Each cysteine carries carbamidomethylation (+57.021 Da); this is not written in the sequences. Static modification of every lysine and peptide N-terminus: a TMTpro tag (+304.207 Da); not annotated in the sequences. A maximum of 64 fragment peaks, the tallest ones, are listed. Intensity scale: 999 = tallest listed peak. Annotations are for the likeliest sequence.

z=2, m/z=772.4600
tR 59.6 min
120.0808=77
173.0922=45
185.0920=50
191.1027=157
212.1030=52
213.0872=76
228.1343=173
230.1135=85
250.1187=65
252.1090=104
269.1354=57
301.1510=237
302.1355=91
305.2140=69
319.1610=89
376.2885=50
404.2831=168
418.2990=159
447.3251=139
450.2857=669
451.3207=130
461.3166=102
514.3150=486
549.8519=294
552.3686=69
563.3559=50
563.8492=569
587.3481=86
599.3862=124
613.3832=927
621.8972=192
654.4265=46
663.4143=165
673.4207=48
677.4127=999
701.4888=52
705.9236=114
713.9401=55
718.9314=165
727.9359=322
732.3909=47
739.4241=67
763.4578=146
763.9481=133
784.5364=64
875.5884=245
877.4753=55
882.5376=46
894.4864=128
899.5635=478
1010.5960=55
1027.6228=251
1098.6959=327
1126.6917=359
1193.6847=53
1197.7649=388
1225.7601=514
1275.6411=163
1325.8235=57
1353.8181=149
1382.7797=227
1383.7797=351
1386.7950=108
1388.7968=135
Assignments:
* 191.1027 = y2
* 319.1610 = y3
* 461.3166 = b1
* 784.5364 = b4
* 899.5635 = b5
* 450.2857 = b5^2+
* 1027.6228 = b6
* 514.3150 = b6^2+
* 1126.6917 = b7
* 563.8492 = b7^2+
* 1225.7601 = b8
* 613.3832 = b8^2+
* 1353.8181 = b9
* 677.4127 = b9^2+
* 727.9359 = b10^2+
* 173.0922 = y2-18
* 301.1510 = y3-18
* 302.1355 = y3-17
* 654.4265 = b3-17
* 882.5376 = b5-17
* 1010.5960 = b6-17
* 718.9314 = b10-18^2+
* 1098.6959 = a7
* 1197.7649 = a8
* 1325.8235 = a9
* 763.4578 = prec-18^2+
* 763.9481 = prec-17^2+
* 212.1030 = QT-18 internal
* 228.1343 = QV internal
* 230.1135 = QT internal
* 305.2140 = cleaved tag
Best candidate: RPLIDQVVQTA
Assignment confidence: 99%
Modifications: only the fixed ones; Molecular formula: C62[13C]7H119N17[15N]2O20; Error: +0.0 ppm; Explained intensity: 68%; Measured neutral mass: 1542.905 Da; Peptide ends: one end was not made by the enzyme

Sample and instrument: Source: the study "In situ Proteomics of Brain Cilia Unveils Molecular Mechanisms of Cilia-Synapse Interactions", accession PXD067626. Sample organism: Mus musculus. Sample conditions: extract: streptavidin-enriched biotinylated proteins; fraction: fraction 7. Proteins were proteolysed with trypsin. Peptides were fragmented with HCD.